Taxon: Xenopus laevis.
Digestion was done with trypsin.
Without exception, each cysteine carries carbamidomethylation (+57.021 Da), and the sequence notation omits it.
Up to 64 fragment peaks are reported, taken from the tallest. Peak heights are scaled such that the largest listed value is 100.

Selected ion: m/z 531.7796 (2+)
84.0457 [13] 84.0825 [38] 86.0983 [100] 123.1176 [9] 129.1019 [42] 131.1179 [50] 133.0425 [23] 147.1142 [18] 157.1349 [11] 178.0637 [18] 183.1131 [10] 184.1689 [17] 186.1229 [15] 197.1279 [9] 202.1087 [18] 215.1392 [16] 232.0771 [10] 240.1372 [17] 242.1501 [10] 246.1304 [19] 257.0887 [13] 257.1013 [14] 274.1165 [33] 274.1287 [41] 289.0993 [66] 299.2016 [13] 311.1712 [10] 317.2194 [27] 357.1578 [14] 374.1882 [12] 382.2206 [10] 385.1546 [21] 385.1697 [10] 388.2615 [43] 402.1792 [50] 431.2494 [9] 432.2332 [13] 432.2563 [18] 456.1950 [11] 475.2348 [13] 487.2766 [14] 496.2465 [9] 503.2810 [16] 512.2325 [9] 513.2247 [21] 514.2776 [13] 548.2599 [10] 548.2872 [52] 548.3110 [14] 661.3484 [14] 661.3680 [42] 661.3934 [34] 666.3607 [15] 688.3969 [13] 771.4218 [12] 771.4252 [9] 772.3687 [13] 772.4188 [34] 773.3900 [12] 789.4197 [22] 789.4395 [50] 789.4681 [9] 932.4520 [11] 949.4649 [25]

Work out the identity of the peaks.
147.1142 y1 +K, 317.2194 y3 +GI, 388.2615 y4 +A, 548.2872 y5 +C, 661.3680 y6 +L, 789.4197 y7 +Q, 949.4649 y8 +C, 475.2348 y8++, 274.1165 b2 +LC, 402.1792 b3 +Q, 129.1019 y1-H2O, 186.1229 y4-NH3++, 772.4188 y7-NH3, 932.4520 y8-NH3, 385.1546 b3-NH3, 246.1304 a2, 374.1882 a3, 242.1501 int(AGI), 289.0993 int(CAG), 84.0457 imm Q-NH3, 84.0825 imm K-NH3, 86.0983 imm L/I, 133.0425 imm C(cam)

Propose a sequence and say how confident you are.
  LCQLCAGIK (prob. 99%)

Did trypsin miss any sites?
No missed cleavages.